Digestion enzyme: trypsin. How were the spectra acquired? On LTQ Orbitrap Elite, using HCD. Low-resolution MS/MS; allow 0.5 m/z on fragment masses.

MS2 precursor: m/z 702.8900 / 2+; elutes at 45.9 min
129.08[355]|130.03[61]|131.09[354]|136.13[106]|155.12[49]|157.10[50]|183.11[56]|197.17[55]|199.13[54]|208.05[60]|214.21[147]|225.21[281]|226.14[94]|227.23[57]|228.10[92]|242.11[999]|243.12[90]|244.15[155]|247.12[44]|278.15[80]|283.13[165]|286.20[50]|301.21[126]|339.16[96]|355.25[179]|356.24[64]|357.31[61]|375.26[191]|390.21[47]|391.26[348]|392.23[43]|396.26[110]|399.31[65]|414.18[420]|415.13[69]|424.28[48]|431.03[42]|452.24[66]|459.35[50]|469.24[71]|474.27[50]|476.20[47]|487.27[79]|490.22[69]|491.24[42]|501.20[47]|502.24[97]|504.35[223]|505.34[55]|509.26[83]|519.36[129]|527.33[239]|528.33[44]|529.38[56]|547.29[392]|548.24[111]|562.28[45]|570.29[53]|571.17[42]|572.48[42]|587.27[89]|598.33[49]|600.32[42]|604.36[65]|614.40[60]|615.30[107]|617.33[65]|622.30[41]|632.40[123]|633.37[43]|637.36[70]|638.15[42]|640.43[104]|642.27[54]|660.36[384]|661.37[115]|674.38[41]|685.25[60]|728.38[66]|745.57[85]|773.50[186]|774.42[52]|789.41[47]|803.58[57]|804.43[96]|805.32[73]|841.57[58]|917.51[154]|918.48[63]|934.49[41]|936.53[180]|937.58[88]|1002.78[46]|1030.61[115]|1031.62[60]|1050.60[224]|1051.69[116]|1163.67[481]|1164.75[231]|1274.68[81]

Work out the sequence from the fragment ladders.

The uncharged mass of the precursor at m/z 702.8900 (2+) is 1403.765 Da.

Beginning at water plus a proton (19.018), read the y ions from the C-terminus:
y2 247.12: +228.10 = a gap that fits D + L/I, or E + V, or M + P, or N + N (order open)
y3 375.26: +128.14 = K/Q
y4 490.22: +114.96 = D
y5 547.29: +57.07 = G
y6 660.36: +113.07 = L/I
y7 773.50: +113.14 = L/I
y8 936.53: +163.03 = Y
y9 1050.60: +114.07 = N
y10 1163.67: +113.07 = L/I
The gap from the last y ion to the whole peptide (MH+) is 241.10, which corresponds to a gap that fits K/Q + L/I (order open)

b series, reading in from the N-terminus, initial value a proton (1.007):
b2 242.11: +241.10 = a gap that fits K/Q + L/I (order open)
b3 355.25: +113.14 = L/I
b4 469.24: +113.99 = N
b5 632.40: +163.16 = Y
b6 745.57: +113.17 = L/I
b ion 1030.61: +285.04 = a gap that fits E + R, or V + W (order open)
Gap between the last b ion and the whole peptide (MH+, less water): 356.15 = a stretch that the mass alone does not identify

Sequence with mass gaps: [241.10 Da]LNYLLGD(K/Q)[228.10 Da]. Each L may be isoleucine.

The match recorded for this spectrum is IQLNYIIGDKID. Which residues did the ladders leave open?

241.10: IQ, 241.143 by calculation
228.10: ID, 228.111 by calculation
Its calculated mass is 1403.766 Da, and the precursor gives 1403.765.

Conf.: very high, 99%
Marked peaks: 136.13 is immonium Y, 214.21 is a2, 225.21 is b2-NH3, 242.11 is b2, 247.12 is y2, 355.25 is b3, 375.26 is y3, 452.24 is b4-NH3, 469.24 is b4, 490.22 is y4, 529.38 is y5-H2O, 547.29 is y5, 548.24 is y5 isotope, 604.36 is a5, 614.40 is b5-H2O, 615.30 is b5-NH3, 632.40 is b5, 633.37 is b5 isotope, 660.36 is y6, 661.37 is y6 isotope, 728.38 is b6-NH3, 745.57 is b6, 773.50 is y7, 774.42 is y7 isotope, 841.57 is b7-NH3, 936.53 is y8, 937.58 is y8 isotope, 1030.61 is b9, 1031.62 is b9 isotope, 1050.60 is y9, 1051.69 is y9 isotope, 1163.67 is y10, 1164.75 is y10 isotope, 1274.68 is y11-NH3